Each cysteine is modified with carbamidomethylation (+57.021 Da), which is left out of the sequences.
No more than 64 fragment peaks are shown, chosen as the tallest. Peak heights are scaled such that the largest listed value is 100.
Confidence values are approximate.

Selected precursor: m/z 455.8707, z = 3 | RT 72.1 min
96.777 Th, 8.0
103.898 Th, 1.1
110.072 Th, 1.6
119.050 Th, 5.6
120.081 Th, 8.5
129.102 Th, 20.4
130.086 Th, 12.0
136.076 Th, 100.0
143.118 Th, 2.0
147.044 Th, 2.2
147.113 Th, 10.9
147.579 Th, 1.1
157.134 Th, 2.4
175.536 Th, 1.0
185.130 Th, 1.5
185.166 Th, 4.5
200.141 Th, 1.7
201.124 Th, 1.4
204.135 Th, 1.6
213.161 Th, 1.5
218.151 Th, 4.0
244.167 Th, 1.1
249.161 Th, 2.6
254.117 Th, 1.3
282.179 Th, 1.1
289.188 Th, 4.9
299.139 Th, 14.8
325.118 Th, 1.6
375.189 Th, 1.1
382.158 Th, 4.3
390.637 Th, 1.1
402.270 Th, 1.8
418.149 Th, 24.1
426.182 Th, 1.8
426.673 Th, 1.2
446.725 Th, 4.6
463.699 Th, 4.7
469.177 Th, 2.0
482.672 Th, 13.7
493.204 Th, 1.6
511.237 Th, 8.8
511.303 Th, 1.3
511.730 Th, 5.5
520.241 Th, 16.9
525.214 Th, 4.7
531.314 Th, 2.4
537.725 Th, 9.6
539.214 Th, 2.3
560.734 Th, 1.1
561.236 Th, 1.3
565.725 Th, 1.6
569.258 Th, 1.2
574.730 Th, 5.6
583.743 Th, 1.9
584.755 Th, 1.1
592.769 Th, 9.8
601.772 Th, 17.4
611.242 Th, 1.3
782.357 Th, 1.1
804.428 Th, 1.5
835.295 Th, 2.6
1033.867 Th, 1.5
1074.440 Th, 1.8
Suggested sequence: YYLGNADEIAAK plus a calcium ion in place of two protons (+37.947 Da), site not determined
Estimated confidence: 0.90
Species: Escherichia coli
Precursor neutral mass: 1364.590 Da
Interpreted peaks:
ion	m/z
y1 +K	147.113
y2 +A	218.151
y3 +A	289.188
y4 +I	402.270
y5 +E	531.314
y9++	463.699
y10++ +L	520.241
y11++ +Y	601.772
b7	835.295
y1-H2O	129.102
y1-NH3	130.086
y2-H2O	200.141
y2-NH3	201.124
y8-H2O++	426.182
y8-NH3++	426.673
y10-H2O++	511.237
y10-NH3++	511.730
y11-H2O++	592.769
a2	299.139
internal-IA-CO	157.134
internal-IA	185.130
Imm-Y	136.076

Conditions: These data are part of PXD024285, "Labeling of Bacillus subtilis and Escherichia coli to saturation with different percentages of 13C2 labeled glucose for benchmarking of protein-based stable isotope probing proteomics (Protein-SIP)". Organisms in this study: Escherichia coli and Bacillus subtilis subsp. subtilis 6051-HGW. Protease used: trypsin. Fragmentation by HCD; spectra measured on Q Exactive Plus.